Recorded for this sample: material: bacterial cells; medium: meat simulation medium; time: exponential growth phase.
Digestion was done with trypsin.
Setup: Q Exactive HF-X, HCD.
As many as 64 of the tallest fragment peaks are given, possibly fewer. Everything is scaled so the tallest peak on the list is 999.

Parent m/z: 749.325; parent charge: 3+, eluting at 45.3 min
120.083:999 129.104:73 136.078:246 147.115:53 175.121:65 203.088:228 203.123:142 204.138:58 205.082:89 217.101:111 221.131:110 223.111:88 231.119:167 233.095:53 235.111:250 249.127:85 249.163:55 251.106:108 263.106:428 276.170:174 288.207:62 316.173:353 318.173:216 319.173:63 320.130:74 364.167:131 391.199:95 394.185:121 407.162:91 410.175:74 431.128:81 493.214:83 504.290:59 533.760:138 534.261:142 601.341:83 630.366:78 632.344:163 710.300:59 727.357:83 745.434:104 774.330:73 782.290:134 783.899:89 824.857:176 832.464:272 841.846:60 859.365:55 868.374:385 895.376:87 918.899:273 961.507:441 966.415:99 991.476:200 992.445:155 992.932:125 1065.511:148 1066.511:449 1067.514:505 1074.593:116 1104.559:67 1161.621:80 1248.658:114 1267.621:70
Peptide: FDFTSTQH[+15.9949]YHAIC[+57.0215]EEC[+57.0215]GK
Confidence: long shot
Other candidates: FDFTSTQHYH[+15.9949]AIC[+57.0215]EEC[+57.0215]GK [long shot]
Neutral mass: 2244.953 Da
Peak labels, assuming the first:
120.083 999 F immonium
129.104 73 y(1)-H2O
136.078 246 Y immonium
147.115 53 y(1)
175.121 65 n/a
203.088 228 n/a
203.123 142 n/a
204.138 58 y(2)
205.082 89 n/a
217.101 111 n/a
221.131 110 n/a
223.111 88 n/a
231.119 167 n/a
233.095 53 n/a
235.111 250 a(2)
249.127 85 n/a
249.163 55 n/a
251.106 108 n/a
263.106 428 b(2)
276.170 174 n/a
288.207 62 n/a
316.173 353 n/a
318.173 216 n/a
319.173 63 n/a
320.130 74 n/a
364.167 131 y(3)
391.199 95 n/a
394.185 121 n/a
407.162 91 n/a
410.175 74 b(3)
431.128 81 n/a
493.214 83 y(4)
504.290 59 n/a
533.760 138 n/a
534.261 142 n/a
601.341 83 n/a
630.366 78 n/a
632.344 163 n/a
710.300 59 y(11)++
727.357 83 n/a
745.434 104 n/a
774.330 73 y(12)++
782.290 134 y(6)
783.899 89 n/a
824.857 176 y(13)++
832.464 272 n/a
841.846 60 n/a
859.365 55 y(14)-H2O++
868.374 385 y(14)++
895.376 87 y(7)
918.899 273 y(15)++
961.507 441 n/a
966.415 99 y(8)
991.476 200 n/a
992.445 155 n/a
992.932 125 n/a
1065.511 148 n/a
1066.511 449 n/a
1067.514 505 n/a
1074.593 116 n/a
1104.559 67 n/a
1161.621 80 n/a
1248.658 114 n/a
1267.621 70 n/a